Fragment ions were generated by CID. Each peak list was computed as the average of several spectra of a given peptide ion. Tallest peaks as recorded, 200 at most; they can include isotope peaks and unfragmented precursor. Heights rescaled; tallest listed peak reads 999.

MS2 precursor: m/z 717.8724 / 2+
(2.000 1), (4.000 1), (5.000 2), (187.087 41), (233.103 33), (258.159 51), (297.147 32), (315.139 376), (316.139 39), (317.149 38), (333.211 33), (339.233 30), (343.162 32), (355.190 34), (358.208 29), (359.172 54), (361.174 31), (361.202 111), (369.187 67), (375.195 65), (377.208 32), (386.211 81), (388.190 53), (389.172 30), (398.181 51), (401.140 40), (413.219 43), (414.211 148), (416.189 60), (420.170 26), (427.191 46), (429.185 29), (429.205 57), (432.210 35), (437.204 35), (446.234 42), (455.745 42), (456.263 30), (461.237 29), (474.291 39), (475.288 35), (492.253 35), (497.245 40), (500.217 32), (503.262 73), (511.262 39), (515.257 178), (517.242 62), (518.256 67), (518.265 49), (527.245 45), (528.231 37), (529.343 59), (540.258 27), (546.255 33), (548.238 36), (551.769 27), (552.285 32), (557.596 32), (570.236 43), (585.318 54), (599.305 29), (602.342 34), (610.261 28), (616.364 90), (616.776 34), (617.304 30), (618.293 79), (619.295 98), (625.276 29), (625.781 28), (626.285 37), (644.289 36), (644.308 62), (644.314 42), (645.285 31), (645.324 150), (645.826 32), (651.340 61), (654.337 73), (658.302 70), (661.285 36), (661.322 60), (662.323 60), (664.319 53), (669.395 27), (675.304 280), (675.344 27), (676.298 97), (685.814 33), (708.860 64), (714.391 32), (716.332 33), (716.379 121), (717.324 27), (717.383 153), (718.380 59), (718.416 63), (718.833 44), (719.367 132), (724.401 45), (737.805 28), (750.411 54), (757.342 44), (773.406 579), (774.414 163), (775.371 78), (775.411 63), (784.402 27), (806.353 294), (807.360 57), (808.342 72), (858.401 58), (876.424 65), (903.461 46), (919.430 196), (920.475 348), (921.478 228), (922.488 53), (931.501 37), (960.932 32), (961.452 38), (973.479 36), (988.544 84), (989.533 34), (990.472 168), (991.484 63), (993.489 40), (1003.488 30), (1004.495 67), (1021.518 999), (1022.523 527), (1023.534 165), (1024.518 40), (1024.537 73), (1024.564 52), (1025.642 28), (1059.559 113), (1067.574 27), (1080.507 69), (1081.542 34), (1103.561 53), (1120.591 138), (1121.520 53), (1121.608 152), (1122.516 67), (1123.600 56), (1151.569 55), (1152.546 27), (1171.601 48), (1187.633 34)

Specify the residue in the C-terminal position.
It is lysine (K).

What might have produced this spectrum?
GAWVTFGNQLDVK
Match probability: 99%

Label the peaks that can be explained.
| m/z | ion |
|---|---|
| 315.139 | b3 |
| 316.139 | b3 isotope |
| 361.202 | y3 |
| 386.211 | a4 |
| 414.211 | b4 |
| 456.263 | y4-H2O |
| 474.291 | y4 |
| 497.245 | b5-H2O |
| 511.262 | y9²⁺ |
| 515.257 | b5 |
| 552.285 | y10-NH3²⁺ |
| 585.318 | y5-NH3 |
| 602.342 | y5 |
| 644.314 | b6-H2O |
| 645.324 | y11-NH3²⁺ |
| 645.826 | y11-NH3²⁺ isotope |
| 662.323 | b6 |
| 708.860 | prec-H2O²⁺ |
| 773.406 | y7 |
| 774.414 | y7 isotope |
| 775.411 | y7 2nd isotope |
| 903.461 | y8-NH3 |
| 920.475 | y8 |
| 921.478 | y8 isotope |
| 922.488 | y8 2nd isotope |
| 961.452 | b9 |
| 1003.488 | y9-H2O |
| 1004.495 | y9-NH3 |
| 1021.518 | y9 |
| 1022.523 | y9 isotope |
| 1023.534 | y9 2nd isotope |
| 1024.537 | y9 3rd isotope |
| 1103.561 | y10-NH3 |
| 1120.591 | y10 |
| 1121.608 | y10 isotope |

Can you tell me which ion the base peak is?
m/z 1021.518 is assigned as y9, that is, the last 9 residues (TFGNQLDVK), charge 1+.

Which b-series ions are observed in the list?
b3, b4, b5, b6 and b9.

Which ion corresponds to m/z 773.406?
At m/z 773.406: y7, corresponding to the last 7 residues (GNQLDVK), charge 1+.